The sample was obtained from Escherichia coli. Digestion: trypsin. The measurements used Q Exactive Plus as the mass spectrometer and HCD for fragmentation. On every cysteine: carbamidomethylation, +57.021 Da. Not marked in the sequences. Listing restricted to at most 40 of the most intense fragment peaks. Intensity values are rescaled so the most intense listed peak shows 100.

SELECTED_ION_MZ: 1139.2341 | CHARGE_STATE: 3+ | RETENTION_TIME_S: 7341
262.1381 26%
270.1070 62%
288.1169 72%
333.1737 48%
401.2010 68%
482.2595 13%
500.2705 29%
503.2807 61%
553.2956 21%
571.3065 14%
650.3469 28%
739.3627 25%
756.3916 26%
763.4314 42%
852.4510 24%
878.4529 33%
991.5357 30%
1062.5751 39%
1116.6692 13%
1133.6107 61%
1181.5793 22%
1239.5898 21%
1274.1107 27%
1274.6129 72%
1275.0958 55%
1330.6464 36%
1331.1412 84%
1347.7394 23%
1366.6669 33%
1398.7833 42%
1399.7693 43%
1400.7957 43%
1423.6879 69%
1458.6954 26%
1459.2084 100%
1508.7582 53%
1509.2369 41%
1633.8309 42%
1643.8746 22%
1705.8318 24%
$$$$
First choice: GTEIVANAIADSEAFSIAGGGDTLAAIDLFGIADK + a sodium ion in place of a proton (+21.982 Da) (site open)
Certainty: 0.90
Protein match: Phosphoglycerate kinase (pgk, Q8XD03) | Species: Escherichia coli | Observed mass: 3414.680 Da
What each peak is: y27++ isotope (1331.1412), b3+ (288.1169), y26++ isotope (1274.6129), b4+ (401.2010), b3-H2O+ (270.1070), y5+ (503.2807), y11+ (1133.6107), y3+ (333.1737), y17+ (1633.8309), y7+ (763.4314), y10+ (1062.5751), y27++ (1330.6464), y8+ (878.4529), y9+ (991.5357), b5+ (500.2705), y6+ (650.3469), y26++ (1274.1107), b8+ (756.3916), y30++ (1458.6954), y2+ (262.1381), b8-NH3+ (739.3627), b9-NH3+ (852.4510), y13+ (1347.7394), b6-H2O+ (553.2956), b6+ (571.3065), b5-H2O+ (482.2595)